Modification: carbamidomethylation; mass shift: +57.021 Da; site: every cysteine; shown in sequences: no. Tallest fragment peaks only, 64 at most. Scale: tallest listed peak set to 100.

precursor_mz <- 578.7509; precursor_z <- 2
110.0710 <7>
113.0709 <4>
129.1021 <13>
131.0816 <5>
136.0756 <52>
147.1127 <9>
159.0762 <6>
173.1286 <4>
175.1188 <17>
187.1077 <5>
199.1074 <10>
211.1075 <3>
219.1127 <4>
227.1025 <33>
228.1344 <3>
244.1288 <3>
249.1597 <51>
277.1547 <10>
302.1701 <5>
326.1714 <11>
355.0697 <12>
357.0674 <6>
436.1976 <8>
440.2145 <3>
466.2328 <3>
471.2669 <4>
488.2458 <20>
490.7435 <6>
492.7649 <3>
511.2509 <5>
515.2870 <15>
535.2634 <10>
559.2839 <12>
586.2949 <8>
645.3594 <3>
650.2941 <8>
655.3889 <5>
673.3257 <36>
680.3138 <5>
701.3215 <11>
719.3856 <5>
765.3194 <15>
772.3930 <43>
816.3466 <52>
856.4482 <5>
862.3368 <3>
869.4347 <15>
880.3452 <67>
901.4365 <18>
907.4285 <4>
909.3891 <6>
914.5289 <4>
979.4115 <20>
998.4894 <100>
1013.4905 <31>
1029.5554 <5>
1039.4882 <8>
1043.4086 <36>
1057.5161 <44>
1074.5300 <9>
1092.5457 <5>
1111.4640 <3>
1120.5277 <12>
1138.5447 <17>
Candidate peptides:
1. IYDDDVNM[Oxidation]R (prob. 99%)
Calculated monoisotopic mass: 1155.4866 Da
Mass error: +0.5 ppm
Matched intensity: 38%
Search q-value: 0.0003
Neutral mass: 1155.487 Da
Annotation: 175.1188 [y1], 436.1976 [y3], 535.2634 [y4], 650.2941 [y5], 765.3194 [y6], 880.3452 [y7], 1043.4086 [y8], 277.1547 [b2], 471.2669 [y4-CH4SO], 586.2949 [y5-CH4SO], 701.3215 [y6-CH4SO], 816.3466 [y7-CH4SO], 862.3368 [y7-H2O], 979.4115 [y8-CH4SO], 249.1597 [a2], 136.0756 [imm Y]

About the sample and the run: The material is from Nicotiana benthamiana. Recorded for this sample: material: leaf nuclear fractions and isolated Cajal bodies; extract: fluorescence-activated sorted nuclei and particles, crosslink reversed; method: label-free, Orbitrap Exploris 480, top20 HCD; pooled peak list. Protease for the digest: trypsin. Where isotope peaks gave a fragment's charge, it was converted to its singly charged m/z.